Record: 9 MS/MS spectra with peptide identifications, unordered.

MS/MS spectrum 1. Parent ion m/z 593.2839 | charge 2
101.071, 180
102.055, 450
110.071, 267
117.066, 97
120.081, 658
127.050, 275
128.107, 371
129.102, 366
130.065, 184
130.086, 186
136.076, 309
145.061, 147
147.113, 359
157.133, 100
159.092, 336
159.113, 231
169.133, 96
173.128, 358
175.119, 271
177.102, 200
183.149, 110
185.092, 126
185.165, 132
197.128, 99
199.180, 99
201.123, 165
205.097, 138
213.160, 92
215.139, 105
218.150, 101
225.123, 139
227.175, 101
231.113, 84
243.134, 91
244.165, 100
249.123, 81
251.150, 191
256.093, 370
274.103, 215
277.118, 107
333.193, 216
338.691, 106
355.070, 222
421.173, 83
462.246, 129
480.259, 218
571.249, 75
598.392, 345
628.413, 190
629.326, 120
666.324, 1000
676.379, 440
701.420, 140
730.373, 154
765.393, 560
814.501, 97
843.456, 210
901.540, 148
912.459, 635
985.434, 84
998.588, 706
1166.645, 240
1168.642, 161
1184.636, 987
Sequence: GSEFVGEFWK - confident, 99%
Peak annotations: 147.11 is y1, 333.19 is y2, 480.26 is y3, 666.32 is y5, 765.39 is y6, 912.46 is y7, 145.06 is b2, 274.10 is b3, 421.17 is b4, 129.10 is y1-18, 130.09 is y1-17, 127.05 is b2-18, 256.09 is b3-18, 117.07 is a2, 102.06 is imm E, 120.08 is imm F, 159.09 is imm W

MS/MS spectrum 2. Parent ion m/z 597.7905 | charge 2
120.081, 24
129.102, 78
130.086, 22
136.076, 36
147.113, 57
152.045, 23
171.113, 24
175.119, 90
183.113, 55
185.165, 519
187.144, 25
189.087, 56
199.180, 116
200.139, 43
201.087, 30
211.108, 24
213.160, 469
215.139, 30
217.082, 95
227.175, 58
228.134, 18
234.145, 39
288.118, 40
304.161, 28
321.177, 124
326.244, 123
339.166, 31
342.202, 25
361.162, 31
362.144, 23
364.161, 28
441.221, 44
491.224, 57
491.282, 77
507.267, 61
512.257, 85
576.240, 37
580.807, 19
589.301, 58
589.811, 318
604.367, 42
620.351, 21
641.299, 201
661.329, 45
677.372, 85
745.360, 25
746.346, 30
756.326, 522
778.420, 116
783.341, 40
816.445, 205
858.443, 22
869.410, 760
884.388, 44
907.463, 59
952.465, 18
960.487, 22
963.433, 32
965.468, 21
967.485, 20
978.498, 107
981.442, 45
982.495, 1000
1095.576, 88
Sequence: SEAETGLGQFR - probable, 90%
Peak annotations: 175.12 is y1, 507.27 is y4, 620.35 is y5, 677.37 is y6, 778.42 is y7, 907.46 is y8, 978.50 is y9, 217.08 is b2, 288.12 is b3, 960.49 is y9-18, 189.09 is a2, 120.08 is imm F

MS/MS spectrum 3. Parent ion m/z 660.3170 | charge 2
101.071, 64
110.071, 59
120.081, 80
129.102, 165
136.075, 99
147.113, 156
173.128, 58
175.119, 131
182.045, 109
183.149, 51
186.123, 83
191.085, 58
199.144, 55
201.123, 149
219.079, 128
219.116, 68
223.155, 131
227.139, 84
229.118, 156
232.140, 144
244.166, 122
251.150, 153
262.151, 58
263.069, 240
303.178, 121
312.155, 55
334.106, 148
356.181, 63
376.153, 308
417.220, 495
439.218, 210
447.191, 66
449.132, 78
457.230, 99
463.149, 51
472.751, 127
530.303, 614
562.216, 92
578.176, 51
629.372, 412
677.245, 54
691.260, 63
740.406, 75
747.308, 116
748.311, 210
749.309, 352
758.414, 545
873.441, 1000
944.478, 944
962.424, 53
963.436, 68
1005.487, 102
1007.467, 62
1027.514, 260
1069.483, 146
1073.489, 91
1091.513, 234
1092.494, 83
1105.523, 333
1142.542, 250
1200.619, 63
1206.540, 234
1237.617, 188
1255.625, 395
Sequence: IDM(+15.99)ADEVINAGR - confident, 99%
Peak annotations: 175.12 is y1, 232.14 is y2, 303.18 is y3, 417.22 is y4, 530.30 is y5, 629.37 is y6, 758.41 is y7, 873.44 is y8, 944.48 is y9, 1091.51 is y10, 1206.54 is y11, 229.12 is b2, 376.15 is b3, 447.19 is b4, 562.22 is b5, 691.26 is b6, 740.41 is y7-18, 1027.51 is y10-64, 1142.54 is y11-64, 312.16 is b3-64, 201.12 is a2, 191.09 is internal-M(+15.99)A-28, 219.08 is internal-M(+15.99)A, 263.07 is internal-DM(+15.99), 334.11 is internal-DM(+15.99)A, 449.13 is internal-DM(+15.99)AD, 457.23 is internal-DEVI, 463.15 is internal-M(+15.99)ADE

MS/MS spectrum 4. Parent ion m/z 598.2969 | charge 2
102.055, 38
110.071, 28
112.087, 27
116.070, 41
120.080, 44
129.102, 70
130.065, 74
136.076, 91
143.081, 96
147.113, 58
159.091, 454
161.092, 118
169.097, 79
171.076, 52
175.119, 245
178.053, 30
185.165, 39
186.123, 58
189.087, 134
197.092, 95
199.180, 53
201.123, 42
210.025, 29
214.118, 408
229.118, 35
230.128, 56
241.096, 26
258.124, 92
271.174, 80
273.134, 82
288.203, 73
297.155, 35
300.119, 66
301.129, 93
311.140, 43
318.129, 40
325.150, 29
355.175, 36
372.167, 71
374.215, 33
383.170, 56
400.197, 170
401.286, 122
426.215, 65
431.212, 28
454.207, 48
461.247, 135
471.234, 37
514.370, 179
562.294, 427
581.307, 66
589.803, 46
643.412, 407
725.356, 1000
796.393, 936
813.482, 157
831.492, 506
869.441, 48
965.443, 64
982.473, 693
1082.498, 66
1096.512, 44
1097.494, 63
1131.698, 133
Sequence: VNWAYTSAQR - confident, 99%
Peak annotations: 175.12 is y1, 374.22 is y3, 461.25 is y4, 562.29 is y5, 725.36 is y6, 796.39 is y7, 982.47 is y8, 1096.51 is y9, 214.12 is b2, 400.20 is b3, 471.23 is b4, 273.13 is y5-17^2, 965.44 is y8-17, 197.09 is b2-17, 383.17 is b3-17, 454.21 is b4-17, 186.12 is a2, 161.09 is internal-TS-28, 171.08 is internal-TS-18, 189.09 is internal-TS, 230.13 is internal-WA-28, 258.12 is internal-WA, 301.13 is internal-NW, 372.17 is internal-NWA, 112.09 is imm R-17, 136.08 is imm Y, 159.09 is imm W

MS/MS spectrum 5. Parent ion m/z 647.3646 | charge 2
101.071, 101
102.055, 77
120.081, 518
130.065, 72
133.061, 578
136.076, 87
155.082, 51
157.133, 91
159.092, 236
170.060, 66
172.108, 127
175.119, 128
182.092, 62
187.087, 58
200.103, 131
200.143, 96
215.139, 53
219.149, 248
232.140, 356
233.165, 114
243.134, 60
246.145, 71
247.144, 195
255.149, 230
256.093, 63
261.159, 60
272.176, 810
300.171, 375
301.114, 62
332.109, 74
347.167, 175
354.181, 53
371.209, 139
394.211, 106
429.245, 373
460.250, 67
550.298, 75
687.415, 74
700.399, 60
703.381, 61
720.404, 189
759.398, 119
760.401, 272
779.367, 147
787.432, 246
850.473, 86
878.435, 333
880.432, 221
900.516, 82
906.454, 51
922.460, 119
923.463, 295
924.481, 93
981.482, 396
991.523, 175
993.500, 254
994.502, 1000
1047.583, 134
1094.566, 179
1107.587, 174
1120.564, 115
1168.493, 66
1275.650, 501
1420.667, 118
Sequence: FVFLSATVPNAK - probable, 90%
Peak annotations: 429.25 is y4, 700.40 is y7, 787.43 is y8, 900.52 is y9, 1047.58 is y10, 247.14 is b2, 394.21 is b3, 219.15 is a2, 120.08 is imm F

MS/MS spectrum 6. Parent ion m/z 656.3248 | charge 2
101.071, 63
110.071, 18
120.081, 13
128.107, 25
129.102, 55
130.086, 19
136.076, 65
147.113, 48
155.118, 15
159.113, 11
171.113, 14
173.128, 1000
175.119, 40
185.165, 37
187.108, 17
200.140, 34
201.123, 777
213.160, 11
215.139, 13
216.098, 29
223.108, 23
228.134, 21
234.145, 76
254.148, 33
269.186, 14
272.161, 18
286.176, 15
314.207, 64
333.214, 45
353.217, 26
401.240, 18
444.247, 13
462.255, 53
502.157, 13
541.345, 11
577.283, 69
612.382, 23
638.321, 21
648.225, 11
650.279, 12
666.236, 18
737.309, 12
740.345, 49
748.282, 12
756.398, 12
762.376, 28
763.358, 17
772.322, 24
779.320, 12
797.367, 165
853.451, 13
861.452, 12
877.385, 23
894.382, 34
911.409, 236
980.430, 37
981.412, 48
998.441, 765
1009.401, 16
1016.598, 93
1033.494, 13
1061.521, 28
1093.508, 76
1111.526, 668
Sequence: TVISNGYDEVSK - confident, 99%
Peak annotations: 147.11 is y1, 234.15 is y2, 333.21 is y3, 462.26 is y4, 577.28 is y5, 740.35 is y6, 797.37 is y7, 911.41 is y8, 998.44 is y9, 1111.53 is y10, 201.12 is b2, 314.21 is b3, 401.24 is b4, 129.10 is y1-18, 130.09 is y1-17, 444.25 is y4-18, 894.38 is y8-17, 980.43 is y9-18, 981.41 is y9-17, 1093.51 is y10-18, 173.13 is a2, 159.11 is internal-VS-28, 185.17 is internal-VI-28, 187.11 is internal-VS, 213.16 is internal-VI, 136.08 is imm Y

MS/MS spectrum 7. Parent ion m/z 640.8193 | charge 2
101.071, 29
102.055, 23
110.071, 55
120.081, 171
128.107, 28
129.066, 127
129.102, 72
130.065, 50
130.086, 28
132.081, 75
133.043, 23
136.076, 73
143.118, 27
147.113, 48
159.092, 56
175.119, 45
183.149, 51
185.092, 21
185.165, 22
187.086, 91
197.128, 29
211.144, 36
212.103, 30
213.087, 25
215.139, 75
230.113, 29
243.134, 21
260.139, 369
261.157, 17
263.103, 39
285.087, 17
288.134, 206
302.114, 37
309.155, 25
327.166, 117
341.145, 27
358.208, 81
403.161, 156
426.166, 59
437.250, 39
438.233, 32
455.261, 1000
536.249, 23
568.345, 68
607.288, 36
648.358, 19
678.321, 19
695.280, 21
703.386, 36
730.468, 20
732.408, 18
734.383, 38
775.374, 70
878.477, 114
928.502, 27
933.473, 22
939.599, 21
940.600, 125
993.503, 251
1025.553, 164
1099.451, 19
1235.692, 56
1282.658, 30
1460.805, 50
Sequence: TWDFYIPPNK - confident, 99%
Peak annotations: 147.11 is y1, 261.16 is y2, 358.21 is y3, 455.26 is y4, 568.35 is y5, 878.48 is y7, 993.50 is y8, 288.13 is b2, 403.16 is b3, 129.10 is y1-18, 130.09 is y1-17, 437.25 is y4-18, 438.23 is y4-17, 695.28 is b5-18, 260.14 is a2, 183.15 is internal-IP-28, 211.14 is internal-IP, 212.10 is internal-PN, 263.10 is internal-DF, 302.11 is internal-WD, 309.16 is internal-PPN, 426.17 is internal-DFY, 120.08 is imm F, 136.08 is imm Y, 159.09 is imm W

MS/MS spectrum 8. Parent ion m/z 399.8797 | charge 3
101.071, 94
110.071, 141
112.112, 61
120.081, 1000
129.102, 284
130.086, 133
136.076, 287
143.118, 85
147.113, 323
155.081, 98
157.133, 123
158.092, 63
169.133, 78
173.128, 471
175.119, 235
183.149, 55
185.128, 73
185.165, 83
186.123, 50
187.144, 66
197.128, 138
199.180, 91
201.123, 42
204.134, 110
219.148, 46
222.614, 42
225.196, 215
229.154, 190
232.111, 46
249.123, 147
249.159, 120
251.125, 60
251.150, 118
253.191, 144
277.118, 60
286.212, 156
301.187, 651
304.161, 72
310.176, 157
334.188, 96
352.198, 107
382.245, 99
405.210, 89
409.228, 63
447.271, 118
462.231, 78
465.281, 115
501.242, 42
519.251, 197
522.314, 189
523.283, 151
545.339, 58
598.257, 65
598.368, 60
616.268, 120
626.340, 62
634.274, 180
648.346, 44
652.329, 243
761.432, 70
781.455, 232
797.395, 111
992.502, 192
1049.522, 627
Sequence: IHTIVDGGTER - confident, 99%
Peak annotations: 175.12 is y1, 304.16 is y2, 405.21 is y3, 462.23 is y4, 519.25 is y5, 634.27 is y6, 251.15 is b2, 352.20 is b3, 465.28 is b4, 158.09 is y1-17, 222.61 is y4-18^2, 501.24 is y5-18, 251.13 is y5-18^2, 616.27 is y6-18, 334.19 is b3-18, 447.27 is b4-18, 110.07 is imm H

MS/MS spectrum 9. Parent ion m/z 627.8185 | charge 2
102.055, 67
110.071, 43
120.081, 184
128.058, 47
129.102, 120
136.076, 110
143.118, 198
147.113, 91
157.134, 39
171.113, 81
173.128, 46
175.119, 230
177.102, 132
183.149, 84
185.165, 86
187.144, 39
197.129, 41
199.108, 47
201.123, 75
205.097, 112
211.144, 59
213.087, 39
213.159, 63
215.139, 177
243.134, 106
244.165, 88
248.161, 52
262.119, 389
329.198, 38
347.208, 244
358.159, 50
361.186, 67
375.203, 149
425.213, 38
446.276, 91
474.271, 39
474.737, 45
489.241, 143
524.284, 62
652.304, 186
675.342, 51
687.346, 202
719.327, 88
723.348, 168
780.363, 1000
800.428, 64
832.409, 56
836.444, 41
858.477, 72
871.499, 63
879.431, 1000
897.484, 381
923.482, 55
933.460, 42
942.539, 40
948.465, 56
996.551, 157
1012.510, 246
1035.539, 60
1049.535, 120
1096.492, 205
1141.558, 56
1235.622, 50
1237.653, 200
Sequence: LEDPIYVYSR - probable, 90%
Peak annotations: 175.12 is y1, 425.21 is y3, 524.28 is y4, 687.35 is y5, 800.43 is y6, 897.48 is y7, 1012.51 is y8, 1141.56 is y9, 243.13 is b2, 358.16 is b3, 215.14 is a2, 102.06 is imm E, 136.08 is imm Y

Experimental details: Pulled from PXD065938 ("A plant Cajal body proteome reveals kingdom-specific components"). The sample comes from Nicotiana benthamiana. Peptides were produced with trypsin as the protease. The peak lists were processed by MaxQuant, which moves fragments of known charge to their 1+ m/z.